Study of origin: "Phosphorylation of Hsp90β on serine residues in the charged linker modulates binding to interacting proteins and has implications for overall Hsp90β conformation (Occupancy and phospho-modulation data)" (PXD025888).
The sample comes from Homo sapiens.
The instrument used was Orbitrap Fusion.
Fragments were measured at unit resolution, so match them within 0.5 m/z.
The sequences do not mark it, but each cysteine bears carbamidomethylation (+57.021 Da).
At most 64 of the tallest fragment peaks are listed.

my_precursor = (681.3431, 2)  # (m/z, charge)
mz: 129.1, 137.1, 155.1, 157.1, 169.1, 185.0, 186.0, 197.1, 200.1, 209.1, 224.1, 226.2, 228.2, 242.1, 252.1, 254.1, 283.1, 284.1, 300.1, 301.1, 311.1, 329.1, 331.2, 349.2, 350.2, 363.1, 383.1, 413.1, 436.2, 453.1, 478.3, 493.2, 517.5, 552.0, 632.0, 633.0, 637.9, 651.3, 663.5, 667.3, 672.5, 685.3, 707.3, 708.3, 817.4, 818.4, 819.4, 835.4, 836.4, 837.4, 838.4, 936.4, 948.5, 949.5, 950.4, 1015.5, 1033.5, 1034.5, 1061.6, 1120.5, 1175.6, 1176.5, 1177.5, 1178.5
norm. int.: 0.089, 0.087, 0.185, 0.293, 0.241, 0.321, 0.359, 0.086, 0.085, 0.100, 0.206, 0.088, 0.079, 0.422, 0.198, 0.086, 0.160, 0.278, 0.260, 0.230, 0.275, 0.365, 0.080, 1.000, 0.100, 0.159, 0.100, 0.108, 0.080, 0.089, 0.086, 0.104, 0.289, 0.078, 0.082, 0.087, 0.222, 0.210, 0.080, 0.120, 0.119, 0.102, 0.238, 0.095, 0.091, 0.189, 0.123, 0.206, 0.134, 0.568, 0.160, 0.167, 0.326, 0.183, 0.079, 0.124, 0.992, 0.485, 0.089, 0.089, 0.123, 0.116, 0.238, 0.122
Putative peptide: SPGSPVGEGTGSPPK[+8.0142]
Probability: 99%
Chemical formula: C51[13C]6H92N14[15N]2O22
Calculated monoisotopic mass: 1360.6714 Da
Precursor mass error: +0.2 ppm
Matched intensity: 60%
Backbone bonds with an ion: 12 of 14
Source protein: Alpha-adducin (ADD1, P35611)
Position in protein: 355-369
Protein's organism: Homo sapiens
Order taken from the database: G7-E8, G9-T10
Fragment matches:
| m/z | ion |
|---|---|
| 155.1 | y1 +K[+8.0142] |
| 252.1 | y2 +P |
| 349.2 | y3 +P |
| 436.2 | y4 +S |
| 493.2 | y5 +G |
| 651.3 | y7 +GT |
| 837.4 | y9 +GE |
| 936.4 | y10 +V |
| 1033.5 | y11 +P |
| 517.5 | y11^2 |
| 1120.5 | y12 +S |
| 1177.5 | y13 +G |
| 637.9 | y14^2 +P |
| 185.0 | b2 +SP |
| 242.1 | b3 +G |
| 329.1 | b4 +S |
| 137.1 | y1-H2O |
| 331.2 | y3-H2O |
| 1015.5 | y11-H2O |
| 552.0 | y12-H2O^2 |
| 224.1 | b3-H2O |
| 311.1 | b4-H2O |
| 157.1 | a2 |
| 672.5 | p-H2O^2 |
| 350.2 | y3 iso1 |
| 838.4 | y9 iso1 |
| 1034.5 | y11 iso1 |
| 1178.5 | y13 iso1 |